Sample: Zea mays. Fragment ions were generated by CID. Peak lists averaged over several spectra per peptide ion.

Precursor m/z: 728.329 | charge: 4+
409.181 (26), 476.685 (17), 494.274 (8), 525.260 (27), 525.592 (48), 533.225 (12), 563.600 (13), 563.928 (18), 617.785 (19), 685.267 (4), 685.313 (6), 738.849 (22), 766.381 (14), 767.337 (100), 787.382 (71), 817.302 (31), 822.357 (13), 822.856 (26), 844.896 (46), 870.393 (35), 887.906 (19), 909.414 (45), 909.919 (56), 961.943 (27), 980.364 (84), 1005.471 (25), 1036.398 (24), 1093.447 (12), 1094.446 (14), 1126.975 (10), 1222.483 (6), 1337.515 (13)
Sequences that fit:
1. DWDDREYIEDPDEVKPEGYDSIPK (0.90)
Molecular formula: C128H184N30O48
Calculated monoisotopic mass: 2909.2879 Da
Bonds covered: 8 of 23
Annotation: 1005.47 -> y9, 738.85 -> y13++, 787.38 -> y14++, 525.26 -> y14+++, 844.90 -> y15++, 563.60 -> y15+++, 909.41 -> y16++, 870.39 -> y22+++, 817.30 -> b6, 980.36 -> b7, 1093.45 -> b8, 1222.48 -> b9, 1337.52 -> b10, 525.59 -> y14+++ iso1, 563.93 -> y15+++ iso1, 909.92 -> y16++ iso1, 1094.45 -> b8 iso1